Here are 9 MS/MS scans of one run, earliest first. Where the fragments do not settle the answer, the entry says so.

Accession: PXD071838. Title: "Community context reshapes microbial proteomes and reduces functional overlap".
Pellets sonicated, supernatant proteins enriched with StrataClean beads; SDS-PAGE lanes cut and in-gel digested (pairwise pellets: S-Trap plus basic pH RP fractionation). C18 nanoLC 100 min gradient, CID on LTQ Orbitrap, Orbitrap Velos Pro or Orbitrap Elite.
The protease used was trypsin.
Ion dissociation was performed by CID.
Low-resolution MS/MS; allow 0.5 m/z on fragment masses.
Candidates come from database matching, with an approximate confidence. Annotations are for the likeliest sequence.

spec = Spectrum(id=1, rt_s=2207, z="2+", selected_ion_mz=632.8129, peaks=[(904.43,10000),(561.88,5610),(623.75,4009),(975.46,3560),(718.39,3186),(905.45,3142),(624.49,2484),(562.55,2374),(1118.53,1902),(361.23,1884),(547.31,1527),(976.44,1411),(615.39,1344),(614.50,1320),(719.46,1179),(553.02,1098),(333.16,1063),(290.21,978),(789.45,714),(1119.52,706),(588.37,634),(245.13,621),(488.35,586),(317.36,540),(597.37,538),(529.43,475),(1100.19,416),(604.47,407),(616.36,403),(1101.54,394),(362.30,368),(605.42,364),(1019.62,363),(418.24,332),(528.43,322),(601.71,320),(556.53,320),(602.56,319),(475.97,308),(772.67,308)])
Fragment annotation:
ion	m/z
y3 +AVK	317.36
y4 +T	418.24
y6 +DA	604.47
y7 +N	718.39
y8 +A	789.45
y9 +N(+0.98)	904.43
y10 +A	975.46
y10++	488.35
y11++ +F	561.88
y12++ +A	597.37
b3 +AAF	290.21
b4 +A	361.23
b6 +N(+0.98)A	547.31
b11	1019.62
b12 +V	1118.53
y11-H2O++	553.02
y12-H2O++	588.37
b12-NH3	1101.54
a4	333.16
prec-H2O++	623.75
b4 M+1	362.30
y7 M+1	719.46
y9 M+1	905.45
y10 M+1	976.44
b12 M+1	1119.52
Ranking: {"AAFAN(+0.98)ANDATAVK": "high"}
PTMs: deamidation on N5
Calculated mass: 1263.6095 Da
Precursor mass error: +1.4 ppm

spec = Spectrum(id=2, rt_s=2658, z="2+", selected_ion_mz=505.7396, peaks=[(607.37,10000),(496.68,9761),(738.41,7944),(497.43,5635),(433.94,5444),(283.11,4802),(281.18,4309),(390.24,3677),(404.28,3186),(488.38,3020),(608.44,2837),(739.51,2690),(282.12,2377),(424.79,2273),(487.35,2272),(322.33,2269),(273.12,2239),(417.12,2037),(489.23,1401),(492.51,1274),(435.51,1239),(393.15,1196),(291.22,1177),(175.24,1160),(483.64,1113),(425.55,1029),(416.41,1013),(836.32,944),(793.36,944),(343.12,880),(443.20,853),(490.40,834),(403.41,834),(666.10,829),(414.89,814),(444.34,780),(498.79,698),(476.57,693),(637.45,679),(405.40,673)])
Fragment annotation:
ion	m/z
y1 +R	175.24
y2 +F	322.33
y3 +L	435.51
y4 +G	492.51
y5 +N(+0.98)	607.37
y6 +M	738.41
y7++ +Q	433.94
b3 +SGQ	273.12
b4 +M	404.28
b8	836.32
prec-H2O++	496.68
b4 M+1	405.40
y5 M+1	608.44
y6 M+1	739.51
Ranking: {"SGQMN(+0.98)GLFR": "high"}
PTMs: deamidation on N5
Calculated mass: 1009.4651 Da
Precursor mass error: -0.5 ppm

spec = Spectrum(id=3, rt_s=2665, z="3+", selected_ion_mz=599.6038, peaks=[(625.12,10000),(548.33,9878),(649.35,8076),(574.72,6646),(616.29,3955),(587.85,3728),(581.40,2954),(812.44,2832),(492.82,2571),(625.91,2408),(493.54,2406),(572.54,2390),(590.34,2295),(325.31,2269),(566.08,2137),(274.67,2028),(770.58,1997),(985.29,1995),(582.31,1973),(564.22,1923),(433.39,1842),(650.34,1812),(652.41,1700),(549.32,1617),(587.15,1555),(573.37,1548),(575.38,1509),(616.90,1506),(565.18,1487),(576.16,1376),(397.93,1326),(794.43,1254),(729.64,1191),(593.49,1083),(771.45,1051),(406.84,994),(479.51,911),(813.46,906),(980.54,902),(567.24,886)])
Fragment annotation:
ion	m/z
y4	548.33
y4++	274.67
y5 +T	649.35
y5++	325.31
y6 +Y	812.44
y6++	406.84
b6	652.41
b9++ +FDA	493.54
b10++ +Y	574.72
b11++ +T	625.12
y6-H2O	794.43
b11-H2O++	616.29
y4 M+1	549.32
y5 M+1	650.34
y6 M+1	813.46
Ranking: {"THN(+0.98)QAVFDAYTPEM(+15.99)R": "low", "THNQ(+0.98)AVFDAYTPEM(+15.99)R": "very low"}
Positional isomers that this scan does not fully resolve.

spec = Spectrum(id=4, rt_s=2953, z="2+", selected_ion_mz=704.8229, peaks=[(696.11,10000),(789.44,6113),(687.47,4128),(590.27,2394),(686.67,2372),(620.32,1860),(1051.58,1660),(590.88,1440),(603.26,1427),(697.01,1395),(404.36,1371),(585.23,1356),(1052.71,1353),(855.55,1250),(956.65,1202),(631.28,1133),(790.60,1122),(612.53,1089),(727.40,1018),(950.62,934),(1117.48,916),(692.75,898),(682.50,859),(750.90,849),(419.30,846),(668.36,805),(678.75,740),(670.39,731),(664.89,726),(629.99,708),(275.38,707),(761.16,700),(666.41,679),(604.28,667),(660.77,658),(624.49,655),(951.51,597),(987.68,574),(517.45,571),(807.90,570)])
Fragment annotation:
ion	m/z
y3 +AGK	275.38
y4 +E	404.36
y5 +L	517.45
y6 +N	631.28
y8 +SA	789.44
y10 +N(+0.98)F	1051.58
y11++ +Q	590.27
b5	620.32
b5-NH3	603.26
b10-NH3	1117.48
prec-H2O++	696.11
b5-NH3 M+1	604.28
y8 M+1	790.60
y10 M+1	1052.71
Ranking: {"DNQN(+0.98)FSANLEAGK": "fairly high"}
PTMs: deamidation on N4
Calculated mass: 1407.6266 Da
Precursor mass error: +3.3 ppm

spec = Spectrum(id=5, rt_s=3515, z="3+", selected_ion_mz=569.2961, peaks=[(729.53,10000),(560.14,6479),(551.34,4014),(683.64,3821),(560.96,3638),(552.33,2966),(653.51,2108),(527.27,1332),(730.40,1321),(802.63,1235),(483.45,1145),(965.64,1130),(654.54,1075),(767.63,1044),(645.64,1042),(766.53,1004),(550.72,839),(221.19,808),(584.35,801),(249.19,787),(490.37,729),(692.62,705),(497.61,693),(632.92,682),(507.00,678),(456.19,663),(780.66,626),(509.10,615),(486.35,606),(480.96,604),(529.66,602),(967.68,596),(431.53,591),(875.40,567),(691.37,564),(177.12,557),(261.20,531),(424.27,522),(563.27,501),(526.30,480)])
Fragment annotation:
ion	m/z
y4	490.37
y5 +Y	653.51
y6 +L	766.53
y12++	729.53
b2 +TF	249.19
b9++	527.27
b13++	780.66
a2	221.19
y5 M+1	654.54
Ranking: {"TFN(+0.98)GKEYVLYTELK": "low"}

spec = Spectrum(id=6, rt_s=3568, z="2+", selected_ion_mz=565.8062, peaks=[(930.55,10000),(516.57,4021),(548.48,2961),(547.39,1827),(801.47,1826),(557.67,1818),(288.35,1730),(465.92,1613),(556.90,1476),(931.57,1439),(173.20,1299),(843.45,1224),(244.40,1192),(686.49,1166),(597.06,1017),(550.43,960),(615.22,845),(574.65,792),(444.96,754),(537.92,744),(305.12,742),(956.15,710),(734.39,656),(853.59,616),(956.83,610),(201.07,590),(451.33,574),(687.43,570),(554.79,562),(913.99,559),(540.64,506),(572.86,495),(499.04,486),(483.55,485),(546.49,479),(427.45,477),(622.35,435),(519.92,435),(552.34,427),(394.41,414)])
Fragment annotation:
ion	m/z
y2 +IR	288.35
y4 +DI	516.57
y6 +GI	686.49
y7 +N(+0.98)	801.47
y8 +E	930.55
y8++	465.92
b2 +SI	201.07
b6	615.22
b8 +DI	843.45
a2	173.20
prec-H2O++	556.90
prec-NH3++	557.67
y6 M+1	687.43
y8 M+1	931.57
Ranking: {"SIEN(+0.98)GIDIIR": "high"}
PTMs: deamidation on N4
Calculated mass: 1129.5979 Da
Precursor mass error: -0.0 ppm

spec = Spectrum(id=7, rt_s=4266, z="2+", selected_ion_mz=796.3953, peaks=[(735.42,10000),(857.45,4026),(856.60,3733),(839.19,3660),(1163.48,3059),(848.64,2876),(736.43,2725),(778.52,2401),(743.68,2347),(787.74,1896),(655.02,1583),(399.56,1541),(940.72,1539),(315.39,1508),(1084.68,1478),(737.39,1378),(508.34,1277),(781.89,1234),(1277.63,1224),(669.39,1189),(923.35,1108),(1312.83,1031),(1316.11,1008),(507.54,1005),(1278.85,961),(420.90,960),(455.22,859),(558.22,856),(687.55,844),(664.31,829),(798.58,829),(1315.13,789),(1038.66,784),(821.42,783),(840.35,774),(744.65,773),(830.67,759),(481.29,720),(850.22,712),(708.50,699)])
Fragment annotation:
ion	m/z
y5	507.54
y7 +PM	735.42
y8 +I	848.64
y10 +EW	1163.48
b3 +SNI	315.39
b6 +IEW	743.68
b7 +I	856.60
b9 +PM	1084.68
y8-H2O	830.67
y7 M+1	736.43
b6 M+1	744.65
Ranking: {"SNIIEWIPMSGSEK picked at isotope +1": "low", "SN(+0.98)IIEWIPMSGSEK": "very low"}
Deamidation and a 13C precursor both add about 1 Da.

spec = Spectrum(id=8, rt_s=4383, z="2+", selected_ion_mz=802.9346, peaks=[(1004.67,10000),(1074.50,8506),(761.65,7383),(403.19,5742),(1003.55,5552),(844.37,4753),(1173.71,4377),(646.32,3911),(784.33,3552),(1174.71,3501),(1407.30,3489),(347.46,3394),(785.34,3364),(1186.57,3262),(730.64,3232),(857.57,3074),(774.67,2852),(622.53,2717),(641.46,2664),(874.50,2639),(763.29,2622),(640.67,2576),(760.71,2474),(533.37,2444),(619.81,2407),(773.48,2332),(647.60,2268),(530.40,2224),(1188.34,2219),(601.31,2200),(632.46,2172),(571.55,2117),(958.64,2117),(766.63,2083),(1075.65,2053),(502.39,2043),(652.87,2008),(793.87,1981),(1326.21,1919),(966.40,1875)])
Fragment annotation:
ion	m/z
y3 +LSK	347.46
y5 +DA	533.37
y6 +L	646.32
y7 +D	761.65
y8 +L	874.50
y9 +E	1003.55
y10 +A	1074.50
y11 +V	1173.71
b5	530.40
b6 +A	601.31
b7 +E	730.64
b9 +LD	958.64
b11 +LD	1186.57
a4	403.19
a5 or y9++	502.39
y10 M+1	1075.65
y11 M+1	1174.71
Ranking: {"VPAYVAELDLDALSK picked at isotope +1": "high"}
PTMs: none
Calculated mass: 1602.8505 Da

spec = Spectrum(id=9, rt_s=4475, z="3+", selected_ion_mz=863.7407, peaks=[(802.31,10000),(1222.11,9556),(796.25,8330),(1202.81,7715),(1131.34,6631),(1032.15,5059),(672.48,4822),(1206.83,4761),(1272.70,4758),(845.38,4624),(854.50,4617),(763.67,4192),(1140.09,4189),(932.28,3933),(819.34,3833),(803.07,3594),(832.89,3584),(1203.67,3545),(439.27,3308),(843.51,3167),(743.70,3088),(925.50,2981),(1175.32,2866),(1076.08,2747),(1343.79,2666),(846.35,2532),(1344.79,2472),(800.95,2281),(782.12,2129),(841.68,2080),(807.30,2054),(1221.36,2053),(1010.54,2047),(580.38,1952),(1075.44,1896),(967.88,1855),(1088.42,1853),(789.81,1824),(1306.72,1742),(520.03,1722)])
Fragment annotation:
ion	m/z
y3 +EYK	439.27
y13++	782.12
y17++	1010.54
y21++	1202.81
b9	925.50
b12 +TFV	1272.70
b13 +A	1343.79
b13++	672.48
b17++	932.28
b18++ +A	967.88
b19++ +E	1032.15
b20++ +S	1075.44
b21++ +E	1140.09
b21-H2O++ or y9	1131.34
b13 M+1	1344.79
Ranking: {"ALPEGTEQVTFVANFEEAESEYK picked at isotope +1": "fairly high"}
PTMs: none
Calculated mass: 2587.1966 Da